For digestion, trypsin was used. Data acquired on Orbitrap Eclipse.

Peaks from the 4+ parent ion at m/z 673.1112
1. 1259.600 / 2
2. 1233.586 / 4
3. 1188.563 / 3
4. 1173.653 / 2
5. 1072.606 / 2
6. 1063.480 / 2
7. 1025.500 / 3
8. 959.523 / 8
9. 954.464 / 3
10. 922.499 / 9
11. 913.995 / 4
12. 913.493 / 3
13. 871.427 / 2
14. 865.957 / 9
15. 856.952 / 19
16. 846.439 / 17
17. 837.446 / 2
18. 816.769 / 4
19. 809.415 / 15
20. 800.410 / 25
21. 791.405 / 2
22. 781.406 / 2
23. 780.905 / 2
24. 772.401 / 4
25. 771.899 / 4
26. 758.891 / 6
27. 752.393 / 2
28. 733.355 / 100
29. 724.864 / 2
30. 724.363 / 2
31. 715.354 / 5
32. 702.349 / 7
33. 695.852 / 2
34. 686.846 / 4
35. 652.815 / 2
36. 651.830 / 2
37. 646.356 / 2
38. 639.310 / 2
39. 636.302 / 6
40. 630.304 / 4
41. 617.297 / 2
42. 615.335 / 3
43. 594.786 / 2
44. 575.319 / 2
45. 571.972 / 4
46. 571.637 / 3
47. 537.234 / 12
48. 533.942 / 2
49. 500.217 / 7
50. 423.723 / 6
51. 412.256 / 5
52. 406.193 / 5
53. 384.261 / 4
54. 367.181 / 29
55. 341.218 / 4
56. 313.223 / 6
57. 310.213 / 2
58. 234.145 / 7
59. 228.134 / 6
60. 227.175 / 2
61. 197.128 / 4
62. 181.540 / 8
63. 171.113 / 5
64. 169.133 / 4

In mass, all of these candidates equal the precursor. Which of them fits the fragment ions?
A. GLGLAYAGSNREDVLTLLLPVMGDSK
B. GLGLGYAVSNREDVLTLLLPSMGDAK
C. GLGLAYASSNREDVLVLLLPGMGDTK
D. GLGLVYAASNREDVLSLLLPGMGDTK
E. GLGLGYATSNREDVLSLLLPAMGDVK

It's A: GLGLAYAGSNREDVLTLLLPVMGDSK.

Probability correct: 0.99
Explained peaks:
m/z 169.13: int PV-CO
m/z 171.11: b2
m/z 197.13: int PV
m/z 227.18: int LL
m/z 228.13: b3
m/z 234.15: y2
m/z 310.21: int LPV
m/z 313.22: a4
m/z 341.22: b4
m/z 367.18: y7^2
m/z 384.26: a5
m/z 406.19: y4
m/z 412.26: b5
m/z 423.72: y8^2
m/z 500.22: int PVMGD
m/z 537.23: y5
m/z 575.32: b6
m/z 636.30: y6
m/z 646.36: b7
m/z 652.82: b13^2
m/z 702.35: b14^2
m/z 733.36: y7
m/z 758.89: b15^2
m/z 772.40: b9-H2O
m/z 800.41: b16-H2O^2
m/z 809.42: b16^2
m/z 846.44: y8
m/z 856.95: b17-H2O^2
m/z 865.96: b17^2
m/z 913.49: b18-H2O^2
m/z 914.00: b18-NH3^2
m/z 922.50: b18^2
m/z 959.52: y9
m/z 1072.61: y10
m/z 1173.65: y11